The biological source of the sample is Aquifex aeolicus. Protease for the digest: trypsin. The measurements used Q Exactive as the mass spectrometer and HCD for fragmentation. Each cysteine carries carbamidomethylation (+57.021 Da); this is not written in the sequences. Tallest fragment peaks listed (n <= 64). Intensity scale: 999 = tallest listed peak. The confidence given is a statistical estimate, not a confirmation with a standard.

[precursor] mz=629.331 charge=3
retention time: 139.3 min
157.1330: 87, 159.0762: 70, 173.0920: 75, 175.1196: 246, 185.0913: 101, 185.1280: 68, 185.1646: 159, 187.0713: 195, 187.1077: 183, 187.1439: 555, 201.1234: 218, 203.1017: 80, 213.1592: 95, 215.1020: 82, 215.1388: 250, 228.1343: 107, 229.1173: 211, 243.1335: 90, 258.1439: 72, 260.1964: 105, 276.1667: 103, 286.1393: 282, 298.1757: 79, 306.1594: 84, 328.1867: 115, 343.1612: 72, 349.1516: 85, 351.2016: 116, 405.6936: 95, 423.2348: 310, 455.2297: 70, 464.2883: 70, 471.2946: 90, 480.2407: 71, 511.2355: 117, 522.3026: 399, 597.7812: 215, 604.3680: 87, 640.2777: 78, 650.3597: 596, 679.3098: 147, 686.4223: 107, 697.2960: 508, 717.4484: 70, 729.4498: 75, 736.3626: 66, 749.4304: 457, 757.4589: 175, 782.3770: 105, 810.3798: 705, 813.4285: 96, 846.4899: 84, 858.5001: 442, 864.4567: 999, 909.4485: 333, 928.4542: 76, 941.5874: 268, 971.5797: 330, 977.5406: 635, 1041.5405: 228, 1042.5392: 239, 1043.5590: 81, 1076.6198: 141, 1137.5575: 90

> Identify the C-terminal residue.
Residue: arginine (R).

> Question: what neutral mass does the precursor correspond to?
Neutral mass = 3 × (m/z − 1.00728) = 1884.971 Da.

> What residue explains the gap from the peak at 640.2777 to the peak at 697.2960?
The spacing comes out at 57.0183. That corresponds to glycine (G), residue mass 57.0215.

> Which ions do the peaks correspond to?
864.4567 y(7); 810.3798 b(8); 977.5406 y(8); 650.3597 y(5); 697.2960 b(7); 749.4304 y(6); 522.3026 y(4); 909.4485 b(9); 423.2348 y(3); 286.1393 int. GVE; 175.1196 y(1); 201.1234 int. VE-CO; 229.1173 int. VE; 187.0713 int. EG; 187.1077 int. DV-CO; 185.1646 int. IV-CO; 511.2355 b(5); 351.2016 int. PPGV; 328.1867 int. VID; 228.1343 int. VQ; 276.1667 y(2); 213.1592 int. IV; 1137.5575 b(11); 215.1020 int. DV; 640.2777 b(6); 343.1612 int. DVQ; 159.0762 int. EG-CO

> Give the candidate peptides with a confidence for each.
CPPGVEGIVIDVQVFTR
Match probability: 99%

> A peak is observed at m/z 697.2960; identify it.
That peak, m/z 697.2960, is b(7): the first 7 residues (CPPGVEG), charge 1+.